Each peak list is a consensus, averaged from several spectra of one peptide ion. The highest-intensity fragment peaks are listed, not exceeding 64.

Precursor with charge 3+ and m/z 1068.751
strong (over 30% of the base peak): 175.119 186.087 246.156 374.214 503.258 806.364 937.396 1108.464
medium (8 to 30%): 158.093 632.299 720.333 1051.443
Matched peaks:
* 806.364 = y7
* 175.119 = y1
* 503.258 = y4
* 246.156 = y2
* 937.396 = y8
* 374.214 = y3
* 186.087 = b2
* 1108.464 = y10
* 158.093 = a2
* 632.299 = y5
* 1051.443 = y9
Putative peptide: NASNDGSEGM[+15.9949]LGAGTGMDAN[+0.9840]GGN[+0.9840]GNMSSEEQAR - 0.35 or N[+0.9840]ASNDGSEGM[+15.9949]LGAGTGMDAN[+0.9840]GGNGNMSSEEQAR - 0.10 or NASN[+0.9840]DGSEGMLGAGTGM[+15.9949]DAN[+0.9840]GGNGNMSSEEQAR - 0.10 or NASN[+0.9840]DGSEGM[+15.9949]LGAGTGMDAN[+0.9840]GGNGNMSSEEQAR - 0.10 or something unlisted - 0.35
The doubt is over which residue is modified.

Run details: Origin (species): Escherichia coli. MS/MS fragmentation: HCD.